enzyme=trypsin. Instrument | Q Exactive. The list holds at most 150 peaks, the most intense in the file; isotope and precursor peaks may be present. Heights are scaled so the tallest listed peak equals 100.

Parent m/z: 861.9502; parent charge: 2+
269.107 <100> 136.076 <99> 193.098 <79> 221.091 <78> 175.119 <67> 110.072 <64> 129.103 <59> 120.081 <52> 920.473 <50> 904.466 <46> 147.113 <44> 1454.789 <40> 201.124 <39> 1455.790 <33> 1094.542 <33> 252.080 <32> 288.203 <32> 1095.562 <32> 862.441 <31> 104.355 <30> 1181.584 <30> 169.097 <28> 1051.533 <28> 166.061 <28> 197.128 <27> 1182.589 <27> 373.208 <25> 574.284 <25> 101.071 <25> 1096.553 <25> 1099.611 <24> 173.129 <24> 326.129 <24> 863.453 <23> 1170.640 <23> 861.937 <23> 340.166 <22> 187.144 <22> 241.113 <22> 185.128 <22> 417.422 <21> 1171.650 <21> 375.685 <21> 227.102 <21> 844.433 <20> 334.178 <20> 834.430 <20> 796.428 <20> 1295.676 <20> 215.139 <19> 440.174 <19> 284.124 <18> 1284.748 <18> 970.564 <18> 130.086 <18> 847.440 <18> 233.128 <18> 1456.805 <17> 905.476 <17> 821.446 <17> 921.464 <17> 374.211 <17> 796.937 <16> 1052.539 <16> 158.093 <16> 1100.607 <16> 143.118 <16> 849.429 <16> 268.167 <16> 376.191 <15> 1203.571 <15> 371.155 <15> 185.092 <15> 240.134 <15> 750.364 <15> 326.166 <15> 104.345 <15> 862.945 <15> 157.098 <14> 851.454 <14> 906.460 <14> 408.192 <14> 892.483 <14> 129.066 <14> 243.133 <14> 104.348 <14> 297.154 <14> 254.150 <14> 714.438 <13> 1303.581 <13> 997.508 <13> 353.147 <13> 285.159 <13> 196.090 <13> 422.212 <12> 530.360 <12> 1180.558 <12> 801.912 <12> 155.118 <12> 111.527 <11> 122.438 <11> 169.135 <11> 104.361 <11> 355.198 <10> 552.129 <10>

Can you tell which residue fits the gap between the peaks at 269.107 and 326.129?
The spacing comes out at 57.022. That corresponds to glycine (G), residue mass 57.021.

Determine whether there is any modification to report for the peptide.
None to report.

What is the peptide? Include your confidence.
MHGNLAENAALLAELR
Chance of being right: 99%

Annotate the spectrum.
269.107 → b2
175.119 → y1
110.072 → Imm-H
1454.789 → y14
1455.790 → y14 iso1
288.203 → y2
1099.611 → y10
326.129 → b3
1170.640 → y11
241.113 → a2
1171.650 → y11 iso1
796.428 → y15++
440.174 → b4
970.564 → y9
1456.805 → y14 iso2
796.937 → y15++ iso1
158.093 → y1-NH3
1100.607 → y10 iso1
714.438 → y6
422.212 → int. HGNL
Probably mixed in: DRGHNVAVAPADSLEFGSAQLIC[Carbamidomethyl]R (3+, m/z 861.76): b7 750.364, y7 847.440, b8 849.429, y8 904.466, b9 920.473, y9 1051.533